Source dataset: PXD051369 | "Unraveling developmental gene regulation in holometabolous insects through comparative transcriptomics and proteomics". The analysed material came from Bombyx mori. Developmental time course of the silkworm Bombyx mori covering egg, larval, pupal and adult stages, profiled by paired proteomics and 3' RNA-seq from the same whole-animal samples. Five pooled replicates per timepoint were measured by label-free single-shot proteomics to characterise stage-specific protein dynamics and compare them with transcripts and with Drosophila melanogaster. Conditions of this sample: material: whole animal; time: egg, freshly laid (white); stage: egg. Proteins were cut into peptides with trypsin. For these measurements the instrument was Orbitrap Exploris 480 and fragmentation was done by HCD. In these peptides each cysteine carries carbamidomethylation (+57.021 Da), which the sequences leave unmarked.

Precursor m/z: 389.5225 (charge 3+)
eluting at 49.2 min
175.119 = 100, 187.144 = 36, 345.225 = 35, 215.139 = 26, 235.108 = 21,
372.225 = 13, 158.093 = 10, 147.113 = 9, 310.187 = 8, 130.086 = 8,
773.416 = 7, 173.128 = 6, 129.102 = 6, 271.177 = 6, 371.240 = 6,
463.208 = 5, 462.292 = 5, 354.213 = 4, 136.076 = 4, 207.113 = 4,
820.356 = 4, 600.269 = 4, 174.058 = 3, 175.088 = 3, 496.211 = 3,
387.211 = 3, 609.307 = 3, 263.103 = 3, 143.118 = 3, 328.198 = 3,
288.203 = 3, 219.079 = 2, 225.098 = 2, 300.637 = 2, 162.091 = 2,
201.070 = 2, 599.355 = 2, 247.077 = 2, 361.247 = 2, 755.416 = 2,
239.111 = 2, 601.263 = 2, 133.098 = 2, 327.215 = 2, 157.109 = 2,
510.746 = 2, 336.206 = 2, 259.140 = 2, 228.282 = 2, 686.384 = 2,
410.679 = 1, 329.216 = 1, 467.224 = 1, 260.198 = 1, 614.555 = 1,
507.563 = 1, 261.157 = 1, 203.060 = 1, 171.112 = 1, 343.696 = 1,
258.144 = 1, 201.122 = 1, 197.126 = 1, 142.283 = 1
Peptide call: MDFSSHTTLK
Match probability: 0.90
Calculated monoisotopic mass: 1165.5438 Da | Error: +1.6 ppm | Share of listed intensity explained: 12% | Bond coverage: 8 of 9 | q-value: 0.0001 | Protein's organism: Bombyx mori | Observed mass: 1165.546 Da | Stretches of unproven order: M1-D2
Peak annotations: 147.113 y1, 130.086 y1-NH3, 773.416 y7, 129.102 y1-H2O, 462.292 y4, 387.211 y7²⁺, 219.079 a2, 599.355 y5, 247.077 b2, 361.247 y3, 686.384 y6, 260.198 y2, 343.696 y6²⁺